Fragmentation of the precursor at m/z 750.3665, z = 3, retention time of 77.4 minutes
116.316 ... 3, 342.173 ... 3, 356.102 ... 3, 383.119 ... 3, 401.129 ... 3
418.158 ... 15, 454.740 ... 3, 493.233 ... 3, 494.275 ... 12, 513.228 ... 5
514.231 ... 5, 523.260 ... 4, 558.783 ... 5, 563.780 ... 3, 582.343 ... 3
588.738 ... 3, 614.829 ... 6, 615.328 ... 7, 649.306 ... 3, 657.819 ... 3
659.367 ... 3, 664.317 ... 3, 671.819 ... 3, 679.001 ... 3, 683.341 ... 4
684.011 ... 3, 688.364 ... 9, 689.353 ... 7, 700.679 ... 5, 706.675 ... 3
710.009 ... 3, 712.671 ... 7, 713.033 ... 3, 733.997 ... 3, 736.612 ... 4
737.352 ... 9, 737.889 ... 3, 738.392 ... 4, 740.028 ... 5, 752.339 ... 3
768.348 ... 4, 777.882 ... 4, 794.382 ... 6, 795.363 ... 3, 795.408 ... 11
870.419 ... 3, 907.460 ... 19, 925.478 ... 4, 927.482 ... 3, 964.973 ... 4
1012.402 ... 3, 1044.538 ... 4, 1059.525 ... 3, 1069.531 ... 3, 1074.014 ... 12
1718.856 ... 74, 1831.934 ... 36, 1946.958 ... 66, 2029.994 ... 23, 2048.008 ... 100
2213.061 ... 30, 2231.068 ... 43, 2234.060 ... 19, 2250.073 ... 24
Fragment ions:
2048.008 y19+
1718.856 y16+
1946.958 y18+
1831.934 y17+
2029.994 y19-H2O+
907.460 y9+
418.158 b4+
494.275 y4+
795.408 y15++
688.364 y13++
737.352 y7+
615.328 y12++ 13C
614.829 y12++
794.382 y8+
513.228 b5-H2O+
1044.538 y10+
964.973 y18-H2O++
738.392 y14++ 13C
683.341 y19+++
671.819 b12++
1059.525 y20-NH3++
737.889 y14++
401.129 b4-NH3+
Top candidate: NSTDLEDVFLAHIGGADTFAR (confidence 99%)
Calculated monoisotopic mass: 2248.0760 Da
Precursor mass error: +0.7 ppm
Backbone bonds with an ion: 13 of 20
Source protein: Xylose isomerase (xylA, A0A1J7CRB4)
Location: 350-370
Residues the ladder does not order: N1-S2, L10-A11, G15-D17, T18-R21

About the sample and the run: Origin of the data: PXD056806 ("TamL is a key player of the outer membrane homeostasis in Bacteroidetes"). The sample derives from Flavobacterium johnsoniae. Sample conditions: medium: CYE medium. Proteins were digested with trypsin. Spectrometer: timsTOF Pro.